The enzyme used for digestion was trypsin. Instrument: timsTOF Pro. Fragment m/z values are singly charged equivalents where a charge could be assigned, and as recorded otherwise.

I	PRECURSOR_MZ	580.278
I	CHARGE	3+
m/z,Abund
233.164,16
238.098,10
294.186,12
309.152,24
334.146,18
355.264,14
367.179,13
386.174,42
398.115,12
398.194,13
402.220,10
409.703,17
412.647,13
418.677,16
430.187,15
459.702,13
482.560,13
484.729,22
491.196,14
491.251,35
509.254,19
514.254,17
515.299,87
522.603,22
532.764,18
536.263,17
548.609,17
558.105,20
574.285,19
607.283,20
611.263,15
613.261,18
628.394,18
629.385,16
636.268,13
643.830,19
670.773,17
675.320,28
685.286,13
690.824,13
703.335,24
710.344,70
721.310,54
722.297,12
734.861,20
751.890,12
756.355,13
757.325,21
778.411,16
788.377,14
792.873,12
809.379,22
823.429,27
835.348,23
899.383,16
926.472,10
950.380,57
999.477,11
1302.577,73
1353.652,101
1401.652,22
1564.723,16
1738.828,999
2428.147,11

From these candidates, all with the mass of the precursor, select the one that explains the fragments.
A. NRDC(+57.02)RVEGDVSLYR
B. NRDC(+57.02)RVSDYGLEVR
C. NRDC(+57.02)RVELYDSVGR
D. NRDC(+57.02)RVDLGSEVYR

NRDC(+57.02)RVDLGSEVYR, candidate D. b and y ions matched to peaks: 5 for A, 4 for B, 4 for C and 7 for D.

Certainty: 0.99
Fragment ions: 386.17 (b3), 574.29 (parent-H2O 3+), 685.29 (b5-NH3), 710.34 (y6), 823.43 (y7), 899.38 (b7-NH3), 1302.58 (b11), 1353.65 (y11), 1401.65 (b12), 1564.72 (b13), 1738.83 (parent)